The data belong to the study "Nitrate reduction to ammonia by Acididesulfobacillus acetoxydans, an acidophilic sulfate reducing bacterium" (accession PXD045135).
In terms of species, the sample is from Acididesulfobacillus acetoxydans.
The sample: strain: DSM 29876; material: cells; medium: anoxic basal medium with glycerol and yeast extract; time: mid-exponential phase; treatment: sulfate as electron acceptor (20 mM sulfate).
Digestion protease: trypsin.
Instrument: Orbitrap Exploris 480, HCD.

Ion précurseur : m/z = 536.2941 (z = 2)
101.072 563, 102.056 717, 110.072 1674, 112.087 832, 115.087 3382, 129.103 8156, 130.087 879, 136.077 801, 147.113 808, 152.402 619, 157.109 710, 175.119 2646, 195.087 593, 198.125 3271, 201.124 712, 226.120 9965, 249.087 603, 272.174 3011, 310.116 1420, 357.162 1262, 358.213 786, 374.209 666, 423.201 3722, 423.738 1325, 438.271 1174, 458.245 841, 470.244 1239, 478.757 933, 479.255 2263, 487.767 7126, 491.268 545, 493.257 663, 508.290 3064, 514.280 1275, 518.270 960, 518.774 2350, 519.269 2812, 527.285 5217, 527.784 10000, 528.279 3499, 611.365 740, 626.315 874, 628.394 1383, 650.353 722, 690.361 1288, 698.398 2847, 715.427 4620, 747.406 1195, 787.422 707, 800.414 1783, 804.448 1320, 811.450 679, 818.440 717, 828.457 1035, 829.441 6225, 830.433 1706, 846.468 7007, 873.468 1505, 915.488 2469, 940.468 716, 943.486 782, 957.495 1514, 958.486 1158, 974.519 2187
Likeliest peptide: PQMSTVRPR [confident, 99%]
PTMs: none; Molecular formula: C44H78N16O13S; Calculated monoisotopic mass: 1070.5655 Da; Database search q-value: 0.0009; Species: Acididesulfobacillus acetoxydans
Peak assignments: y_1 +R (175.119) | y_2 +P (272.174) | y_5 +TVR (628.394) | y_6 +S (715.427) | y_6^2 (358.213) | y_7 +M (846.468) | y_7^2 (423.738) | y_8 +Q (974.519) | y_8^2 (487.767) | b_2 +PQ (226.120) | b_3 +M (357.162) | b_7 (800.414) | y_1-H2O (157.109) | y_5-NH3 (611.365) | y_6-NH3 (698.398) | y_7-H2O (828.457) | y_7-NH3 (829.441) | y_8-NH3 (957.495) | y_8-H2O^2 (478.757) | y_8-NH3^2 (479.255) | a_2 (198.125) | precursor-H2O^2 (527.285) | precursor-NH3^2 (527.784) | int(TV) (201.124) | Q immonium (101.072) | R-NH3 immonium (112.087)